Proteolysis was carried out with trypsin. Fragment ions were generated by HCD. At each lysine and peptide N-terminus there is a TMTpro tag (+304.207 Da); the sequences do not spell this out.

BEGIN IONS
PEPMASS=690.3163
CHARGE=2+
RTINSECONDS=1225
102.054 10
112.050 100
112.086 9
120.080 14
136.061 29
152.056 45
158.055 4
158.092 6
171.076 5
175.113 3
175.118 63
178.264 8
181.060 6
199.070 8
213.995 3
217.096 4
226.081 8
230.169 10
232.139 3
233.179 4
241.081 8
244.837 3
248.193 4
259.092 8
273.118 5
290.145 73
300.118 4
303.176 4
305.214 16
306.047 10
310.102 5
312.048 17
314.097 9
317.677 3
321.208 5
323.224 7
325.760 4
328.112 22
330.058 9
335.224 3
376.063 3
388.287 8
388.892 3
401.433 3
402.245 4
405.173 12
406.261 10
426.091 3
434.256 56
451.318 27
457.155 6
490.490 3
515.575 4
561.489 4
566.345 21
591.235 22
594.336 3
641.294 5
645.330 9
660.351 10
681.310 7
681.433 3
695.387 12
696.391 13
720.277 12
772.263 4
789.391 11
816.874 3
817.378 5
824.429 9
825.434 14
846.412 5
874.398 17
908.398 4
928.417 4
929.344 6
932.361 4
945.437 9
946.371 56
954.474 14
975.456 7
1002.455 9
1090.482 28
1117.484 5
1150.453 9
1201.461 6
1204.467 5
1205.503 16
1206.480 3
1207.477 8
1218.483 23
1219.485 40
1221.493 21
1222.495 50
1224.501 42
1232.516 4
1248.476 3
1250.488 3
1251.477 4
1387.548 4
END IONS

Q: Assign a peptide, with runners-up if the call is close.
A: EPEEGEDDR
Assignment confidence: confident, 99%
Lower-ranked matches: none

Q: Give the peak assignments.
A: 290.145 [y2]; 175.118 [y1]; 434.256 [b1]; 946.371 [y8]; 1090.482 [b7]; 591.235 [y5]; 305.214 [whole tag]; 1205.503 [b8]; 720.277 [y6]; 405.173 [y3]; 789.391 [b4]; 406.261 [a1]; 660.351 [b3]; 102.054 [imm E]; 112.086 [imm R-NH3]; 681.310 [prec-H2O++]; 975.456 [b6]; 158.092 [y1-NH3]; 929.344 [y8-NH3]; 273.118 [y2-NH3]; 846.412 [b5]

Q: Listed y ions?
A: y1, y2, y3, y5, y6 and y8.

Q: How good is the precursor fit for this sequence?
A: Referenced to the computed m/z of 690.3159, the error is +0.5 ppm.

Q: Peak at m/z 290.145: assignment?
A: m/z 290.145 represents y2, namely the last 2 residues (DR), charge 1+.